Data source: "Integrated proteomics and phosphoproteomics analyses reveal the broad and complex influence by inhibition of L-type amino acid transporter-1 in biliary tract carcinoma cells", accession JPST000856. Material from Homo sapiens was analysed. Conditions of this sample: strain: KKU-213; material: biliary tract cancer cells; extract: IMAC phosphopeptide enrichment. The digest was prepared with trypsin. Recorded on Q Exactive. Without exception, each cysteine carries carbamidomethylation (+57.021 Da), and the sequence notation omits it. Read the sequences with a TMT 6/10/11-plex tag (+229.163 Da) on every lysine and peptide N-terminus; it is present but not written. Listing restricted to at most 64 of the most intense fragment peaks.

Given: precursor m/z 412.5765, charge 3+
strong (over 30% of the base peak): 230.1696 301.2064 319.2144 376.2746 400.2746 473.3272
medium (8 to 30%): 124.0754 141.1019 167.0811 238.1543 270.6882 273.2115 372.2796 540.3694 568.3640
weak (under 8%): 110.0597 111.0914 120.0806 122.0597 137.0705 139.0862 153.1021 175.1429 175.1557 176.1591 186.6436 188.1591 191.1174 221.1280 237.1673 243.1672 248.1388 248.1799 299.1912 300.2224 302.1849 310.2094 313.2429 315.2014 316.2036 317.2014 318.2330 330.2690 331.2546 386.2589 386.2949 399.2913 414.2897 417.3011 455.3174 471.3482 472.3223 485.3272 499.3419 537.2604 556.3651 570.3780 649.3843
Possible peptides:
1. AVVS(+79.97)PPK: 0.55
2. ALAT(+79.97)PPK: 0.15
3. anything else: 0.30
More than one sequence is compatible with the scan.
Peak labels, taking the likeliest candidate: 473.3272: y2; 400.2746: b2; 301.2064: b1; 230.1696: cleaved tag; 376.2746: y1; 372.2796: a2; 273.2115: a1; 568.3640: b4-H3PO4; 499.3419: b3; 237.1673: y2++; 471.3482: a3; 455.3174: y2-H2O; 570.3780: y3